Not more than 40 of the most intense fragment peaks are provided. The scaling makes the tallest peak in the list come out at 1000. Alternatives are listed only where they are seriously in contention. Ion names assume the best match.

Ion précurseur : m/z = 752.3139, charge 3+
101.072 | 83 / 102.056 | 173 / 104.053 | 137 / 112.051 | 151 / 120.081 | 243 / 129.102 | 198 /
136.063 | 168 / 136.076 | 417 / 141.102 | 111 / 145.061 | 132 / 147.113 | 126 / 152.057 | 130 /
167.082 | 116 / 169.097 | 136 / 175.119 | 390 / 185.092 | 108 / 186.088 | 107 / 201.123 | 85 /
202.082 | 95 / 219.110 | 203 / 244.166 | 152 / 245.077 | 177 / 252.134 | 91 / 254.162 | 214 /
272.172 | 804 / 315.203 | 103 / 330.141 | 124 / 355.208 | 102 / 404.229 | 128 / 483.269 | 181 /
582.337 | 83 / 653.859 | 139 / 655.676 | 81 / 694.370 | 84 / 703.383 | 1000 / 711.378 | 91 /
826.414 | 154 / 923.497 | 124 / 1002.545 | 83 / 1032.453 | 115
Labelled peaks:
- 175.12: y1
- 272.17: y2
- 145.06: b2
- 202.08: b3
- 330.14: b4
- 254.16: y2-18
- 355.21: y3-98
- 483.27: y4-98
- 582.34: y5-98
- 711.38: y6-98
- 167.08: int PS-18
- 185.09: int PS
- 186.09: int GQ
- 245.08: int DE
- 101.07: immonium Q
- 102.06: immonium E
- 104.05: immonium M
- 120.08: immonium F
- 136.08: immonium Y
Interpretation: SGGQPSFTTMSSYDEVQT[Phospho]PR
ID confidence: secure, 99%
Modifications: phosphorylation on T18
Chemical formula: C91H140N25O38PS
Precursor mass error: -2.2 ppm
Cleavages seen: 5 of 19
Stretches of unproven order: S1-G2, P5-T18

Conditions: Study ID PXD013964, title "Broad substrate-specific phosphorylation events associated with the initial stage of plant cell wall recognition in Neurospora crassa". The biological source of the sample is Neurospora crassa. Recorded for this sample: strain: FGSC 2489; genotype: wild type; medium: Vogel's salts, pre-grown on 2% sucrose; treatment: D-galacturonic acid + L-rhamnose; dose: 1 mM each; time: 2 minute; extract: IMAC phosphopeptide enrichment. The proteins underwent trypsin digestion. Tandem mass spectra were obtained on Q Exactive.